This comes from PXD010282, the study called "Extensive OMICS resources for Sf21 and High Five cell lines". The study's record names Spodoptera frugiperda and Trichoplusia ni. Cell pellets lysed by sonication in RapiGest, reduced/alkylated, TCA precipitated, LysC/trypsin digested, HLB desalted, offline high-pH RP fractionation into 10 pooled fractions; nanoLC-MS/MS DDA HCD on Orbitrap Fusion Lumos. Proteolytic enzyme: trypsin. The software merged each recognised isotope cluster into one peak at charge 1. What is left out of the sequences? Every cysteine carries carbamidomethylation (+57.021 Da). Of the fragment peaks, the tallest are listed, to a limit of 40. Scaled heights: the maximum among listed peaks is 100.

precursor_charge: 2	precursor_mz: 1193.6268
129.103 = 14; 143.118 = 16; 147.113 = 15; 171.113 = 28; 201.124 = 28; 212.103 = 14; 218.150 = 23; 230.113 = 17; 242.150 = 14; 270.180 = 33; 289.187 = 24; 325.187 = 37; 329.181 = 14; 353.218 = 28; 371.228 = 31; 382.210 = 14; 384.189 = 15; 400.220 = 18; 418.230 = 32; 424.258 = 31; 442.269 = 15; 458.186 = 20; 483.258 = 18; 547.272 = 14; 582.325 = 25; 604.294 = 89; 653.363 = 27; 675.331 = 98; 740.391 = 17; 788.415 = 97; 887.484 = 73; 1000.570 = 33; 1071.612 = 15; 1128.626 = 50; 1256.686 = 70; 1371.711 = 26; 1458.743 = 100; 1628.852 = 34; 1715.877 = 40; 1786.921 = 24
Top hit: GLVTAGTASGISDGAGAIVLAGEEAAK
Estimated confidence: 0.50
Alternatives: GIVTAGTASGISDGAGAIVLAGEEAAK, probability 0.50
Precursor neutral mass: 2385.239 Da
Explained peaks for the first candidate:
* 1458.743 = y16
* 675.331 = y7
* 788.415 = y8
* 604.294 = y6
* 887.484 = y9
* 1256.686 = y14
* 1128.626 = y12
* 1715.877 = y19
* 1628.852 = y18
* 1000.570 = y10
* 270.180 = b3
* 418.230 = y4
* 371.228 = b4
* 424.258 = b5-H2O
* 201.124 = y2-NH3
* 353.218 = b4-H2O
* 171.113 = b2
* 653.363 = b8-H2O
* 1371.711 = y15
* 582.325 = b7-H2O
* 289.187 = y3
* 1786.921 = y20
* 218.150 = y2
* 400.220 = y4-H2O
* 740.391 = b9-H2O
* 230.113 = int(TAG)
* 143.118 = a2
* 442.269 = b5
* 1071.612 = y11
* 147.113 = y1
* 242.150 = int(GAI)
* 547.272 = y5
* 212.103 = int(TAG-H2O)
* 329.181 = int(VTAG)
* 129.103 = y1-H2O